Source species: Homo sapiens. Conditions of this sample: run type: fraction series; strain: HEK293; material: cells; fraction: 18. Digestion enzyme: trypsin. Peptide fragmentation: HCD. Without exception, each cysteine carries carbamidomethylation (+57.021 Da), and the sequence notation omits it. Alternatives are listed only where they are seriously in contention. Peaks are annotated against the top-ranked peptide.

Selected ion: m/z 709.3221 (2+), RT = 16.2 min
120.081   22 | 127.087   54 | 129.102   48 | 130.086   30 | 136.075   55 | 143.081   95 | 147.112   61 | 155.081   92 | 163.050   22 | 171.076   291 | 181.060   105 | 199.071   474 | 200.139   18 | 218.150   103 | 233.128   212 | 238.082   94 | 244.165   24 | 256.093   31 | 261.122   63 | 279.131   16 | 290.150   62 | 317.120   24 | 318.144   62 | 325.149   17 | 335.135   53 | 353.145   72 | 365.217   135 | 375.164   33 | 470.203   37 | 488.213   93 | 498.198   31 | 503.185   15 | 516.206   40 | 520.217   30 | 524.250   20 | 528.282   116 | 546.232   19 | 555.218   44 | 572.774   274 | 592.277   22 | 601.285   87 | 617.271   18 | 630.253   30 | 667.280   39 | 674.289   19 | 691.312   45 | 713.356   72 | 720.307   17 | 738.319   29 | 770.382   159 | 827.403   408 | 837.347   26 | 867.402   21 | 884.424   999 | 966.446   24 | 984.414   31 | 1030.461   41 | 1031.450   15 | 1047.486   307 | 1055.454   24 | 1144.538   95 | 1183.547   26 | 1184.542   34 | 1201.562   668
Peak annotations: 147.112 y1 +K; 218.150 y2 +A; 365.217 y3 +F; 528.282 y4 +Y; 713.356 y6 +GQ; 770.382 y7 +G; 827.403 y8 +G; 884.424 y9 +G; 1047.486 y10 +Y; 524.250 y10^2; 1144.538 y11 +P; 572.774 y11^2; 1201.562 y12 +G; 601.285 y12^2; 129.102 y1-H2O; 130.086 y1-NH3; 200.139 y2-H2O; 867.402 y9-NH3; 1030.461 y10-NH3; 1184.542 y12-NH3; 199.071 b2-H2O; 256.093 b3-H2O; 353.145 b4-H2O; 516.206 b5-H2O; 630.253 b7-H2O; 127.087 internal-GP-CO; 155.081 internal-GP; 233.128 internal-PY-CO; 261.122 internal-PY; 318.144 internal-GPY; 335.135 internal-YGGG; 375.164 internal-GPYG; 120.081 imm F; 136.075 imm Y
Plausible peptides: {"(ac)-SSGPYGGGGQYFAK": "99%"}
Mods: acetylation on the N-terminus
Elemental formula: C64H88N16O21
Calculated monoisotopic mass: 1416.6310 Da
Precursor mass error: -0.9 ppm
Intensity explained: 79%
Cleavages seen: 11 of 13
Neutral mass: 1416.630 Da
Residues the ladder does not order: S1-S2, G9-Q10